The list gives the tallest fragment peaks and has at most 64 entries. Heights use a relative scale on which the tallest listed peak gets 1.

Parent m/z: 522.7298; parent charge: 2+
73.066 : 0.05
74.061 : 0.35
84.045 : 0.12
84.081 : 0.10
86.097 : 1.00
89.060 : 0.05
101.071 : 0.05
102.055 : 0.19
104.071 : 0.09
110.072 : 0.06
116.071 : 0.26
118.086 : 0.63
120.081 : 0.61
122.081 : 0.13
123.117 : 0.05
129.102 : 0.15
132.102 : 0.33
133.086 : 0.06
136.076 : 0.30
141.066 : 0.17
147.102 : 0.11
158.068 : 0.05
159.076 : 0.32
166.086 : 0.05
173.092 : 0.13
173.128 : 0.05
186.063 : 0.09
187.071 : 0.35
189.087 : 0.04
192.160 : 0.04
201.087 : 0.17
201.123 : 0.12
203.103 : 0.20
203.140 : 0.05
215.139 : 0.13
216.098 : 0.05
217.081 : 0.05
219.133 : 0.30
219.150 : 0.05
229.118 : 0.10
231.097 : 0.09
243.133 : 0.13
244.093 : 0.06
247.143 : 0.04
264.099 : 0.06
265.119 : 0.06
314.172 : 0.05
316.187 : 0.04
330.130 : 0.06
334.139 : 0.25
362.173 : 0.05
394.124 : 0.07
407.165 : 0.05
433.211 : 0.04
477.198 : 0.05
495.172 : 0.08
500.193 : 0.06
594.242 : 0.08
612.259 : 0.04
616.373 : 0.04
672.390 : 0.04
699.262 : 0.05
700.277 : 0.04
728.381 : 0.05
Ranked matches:
1) GEFVDDYTV (very high, 99%)
Mods: none
Chemical formula: C47H65N9O18
Mass error: +0.3 ppm
Matched intensity: 46%
Bonds covered: 5 of 8
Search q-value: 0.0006
Protein match: 26S proteasome non-ATPase regulatory subunit 14 (PSMD14, O00487)
Protein positions: 59-67
Peak labels: 118.086 -> y1, 219.133 -> y2, 612.259 -> y5, 187.071 -> b2, 334.139 -> b3, 433.211 -> b4, 201.123 -> y2-H2O, 594.242 -> y5-H2O, 159.076 -> a2, 330.130 -> internal VDD, 362.173 -> internal FVD, 394.124 -> internal DDY, 477.198 -> internal FVDD, 495.172 -> internal DDYT, 74.061 -> imm T, 84.045 -> imm E-H2O, 102.055 -> imm E, 120.081 -> imm F, 136.076 -> imm Y

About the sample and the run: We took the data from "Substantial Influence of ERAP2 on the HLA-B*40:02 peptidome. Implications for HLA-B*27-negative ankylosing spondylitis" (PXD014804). The sample is from Homo sapiens. The spectra come from peptides that were not subjected to protease digestion. Instrument and fragmentation method: Q Exactive, HCD.